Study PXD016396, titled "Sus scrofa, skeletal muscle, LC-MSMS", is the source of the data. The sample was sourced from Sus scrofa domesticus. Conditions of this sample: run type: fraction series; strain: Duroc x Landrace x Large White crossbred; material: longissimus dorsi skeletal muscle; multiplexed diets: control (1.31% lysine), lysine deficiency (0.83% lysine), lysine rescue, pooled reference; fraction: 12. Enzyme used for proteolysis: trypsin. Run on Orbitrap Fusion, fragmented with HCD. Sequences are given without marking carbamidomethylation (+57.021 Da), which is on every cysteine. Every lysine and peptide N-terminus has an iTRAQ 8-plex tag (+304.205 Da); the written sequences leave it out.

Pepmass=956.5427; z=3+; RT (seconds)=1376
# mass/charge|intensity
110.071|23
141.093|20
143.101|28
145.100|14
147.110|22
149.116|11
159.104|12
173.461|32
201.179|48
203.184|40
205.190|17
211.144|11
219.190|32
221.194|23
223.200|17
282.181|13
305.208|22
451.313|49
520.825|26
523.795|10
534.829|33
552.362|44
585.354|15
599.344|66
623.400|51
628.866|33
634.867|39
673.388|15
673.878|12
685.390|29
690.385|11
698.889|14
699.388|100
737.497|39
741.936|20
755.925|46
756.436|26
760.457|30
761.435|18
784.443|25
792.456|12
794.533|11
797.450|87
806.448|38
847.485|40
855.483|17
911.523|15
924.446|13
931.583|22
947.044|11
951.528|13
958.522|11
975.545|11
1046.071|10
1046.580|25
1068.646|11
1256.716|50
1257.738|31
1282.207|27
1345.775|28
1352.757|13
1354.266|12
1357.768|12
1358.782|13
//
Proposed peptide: KGHHEAELTPLAQSHATK
Chance of being right: 99%
Calculated mass: 2866.6182 Da | Intensity explained: 59% | Cleavages seen: 16 of 17 | Measured neutral mass: 2866.606 Da | Order taken from the database: P10-L11
Peaks accounted for: 699.388 [b7++], 797.450 [b9-H2O++], 599.344 [b5++], 623.400 [y3], 1256.716 [y9], 451.313 [y1], 755.925 [b8++], 552.362 [y2], 847.485 [y5], 634.867 [b6++], 737.497 [b1], 806.448 [b9++], 628.866 [y9++], 534.829 [b4++], 760.457 [y4], 1046.580 [y7], 110.071 [H immonium], 931.583 [b3], 305.208 [tag ion], 911.523 [b11++], 1358.782 [y10 M+1], 282.181 [internal PLA], 1357.768 [y10], 1068.646 [b4], 975.545 [y6], 794.533 [b2], 958.522 [y6-NH3], 211.144 [internal PL], 947.044 [b12++], 690.385 [b7-H2O++], 1046.071 [b14-NH3++], 523.795 [y7++]